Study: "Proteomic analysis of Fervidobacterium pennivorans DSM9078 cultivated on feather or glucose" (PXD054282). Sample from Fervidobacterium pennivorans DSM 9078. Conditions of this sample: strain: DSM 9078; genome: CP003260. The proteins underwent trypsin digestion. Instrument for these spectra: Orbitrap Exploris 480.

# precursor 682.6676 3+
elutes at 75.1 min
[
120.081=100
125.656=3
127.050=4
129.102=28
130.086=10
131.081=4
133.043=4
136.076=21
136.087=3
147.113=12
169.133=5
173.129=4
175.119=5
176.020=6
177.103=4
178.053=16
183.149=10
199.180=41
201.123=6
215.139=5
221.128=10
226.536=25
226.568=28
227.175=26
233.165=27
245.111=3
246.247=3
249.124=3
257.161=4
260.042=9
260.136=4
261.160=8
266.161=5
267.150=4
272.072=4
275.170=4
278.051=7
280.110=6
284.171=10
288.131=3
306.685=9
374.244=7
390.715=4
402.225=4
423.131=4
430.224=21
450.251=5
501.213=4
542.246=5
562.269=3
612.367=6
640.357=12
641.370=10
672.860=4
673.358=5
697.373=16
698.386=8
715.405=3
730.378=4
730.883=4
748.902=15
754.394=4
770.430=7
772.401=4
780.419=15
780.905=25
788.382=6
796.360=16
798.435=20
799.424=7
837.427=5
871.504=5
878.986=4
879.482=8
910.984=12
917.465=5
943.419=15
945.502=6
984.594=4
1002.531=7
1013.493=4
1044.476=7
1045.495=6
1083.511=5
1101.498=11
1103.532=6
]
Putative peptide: RLC(cam)PIGTFGTFDSYFHK
Reliability: 0.99
Modifications: carbamidomethylation on C3
Chemical formula: C95H136N24O25S
Precursor mass error: -1.0 ppm
Intensity explained: 43%
Bonds covered: 10 of 16
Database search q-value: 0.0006
Protein match: Peptidase family protein (Ferpe_1936, H9UEP2)
Organism: Fervidobacterium pennivorans
Precursor neutral mass: 2044.981 Da
Peaks accounted for: 120.081: F immonium, 129.102: y1-H2O, 430.224: b3, 136.076: Y immonium, 798.435: b7, 796.360: y6, 697.373: b6, 943.419: y7, 780.419: b7-H2O, 147.113: y1, 640.357: b5, 1101.498: y9, 130.086: y1-NH3, 284.171: y2, 1002.531: b9, 1044.476: y8, 770.430: a7, 945.502: b8, 612.367: a5, 542.246: y9-H2O++, 266.161: y2-H2O, 133.043: C(cam) immonium, 267.150: y2-NH3, 390.715: b7-H2O++, 402.225: a3